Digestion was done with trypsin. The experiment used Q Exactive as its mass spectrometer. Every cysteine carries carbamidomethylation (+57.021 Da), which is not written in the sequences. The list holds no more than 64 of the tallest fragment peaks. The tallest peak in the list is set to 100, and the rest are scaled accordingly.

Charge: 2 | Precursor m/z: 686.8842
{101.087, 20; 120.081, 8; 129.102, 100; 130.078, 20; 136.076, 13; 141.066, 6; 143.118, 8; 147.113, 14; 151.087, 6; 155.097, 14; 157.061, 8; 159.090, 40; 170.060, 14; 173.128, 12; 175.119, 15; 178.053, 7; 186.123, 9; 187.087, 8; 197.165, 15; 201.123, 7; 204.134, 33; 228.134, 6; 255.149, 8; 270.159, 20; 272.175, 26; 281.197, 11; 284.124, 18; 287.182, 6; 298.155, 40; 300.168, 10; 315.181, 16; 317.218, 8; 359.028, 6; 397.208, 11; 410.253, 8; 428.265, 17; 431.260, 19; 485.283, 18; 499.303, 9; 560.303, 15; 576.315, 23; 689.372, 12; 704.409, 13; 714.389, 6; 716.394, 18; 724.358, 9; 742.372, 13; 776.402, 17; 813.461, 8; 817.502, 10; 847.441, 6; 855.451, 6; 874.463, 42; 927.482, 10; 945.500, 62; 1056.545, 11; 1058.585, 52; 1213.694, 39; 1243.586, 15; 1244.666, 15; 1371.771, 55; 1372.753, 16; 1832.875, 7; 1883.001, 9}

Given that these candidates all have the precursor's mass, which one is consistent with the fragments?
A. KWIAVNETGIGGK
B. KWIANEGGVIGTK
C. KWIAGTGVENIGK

Answer: C, KWIAGTGVENIGK.

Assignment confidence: 99%
Matched peaks: y1-H2O = 129.102, y10 = 945.500, y11 = 1058.585, y9 = 874.463, imm W = 159.090, b2-NH3 = 298.155, y2 = 204.134, internal-WI-CO = 272.175, b11-H2O++ = 576.315, y4 = 431.260, y7 = 716.394, b3 = 428.265, prec = 1372.753, b2 = 315.181, y5 = 560.303, y12 = 1244.666, y1 = 147.113, b10 = 1056.545, internal-WI = 300.168, y10-H2O = 927.482, y2-H2O = 186.123, b4 = 499.303, y3 = 317.218, b8 = 813.461, b3-H2O = 410.253, internal-NI = 228.134, b7 = 714.389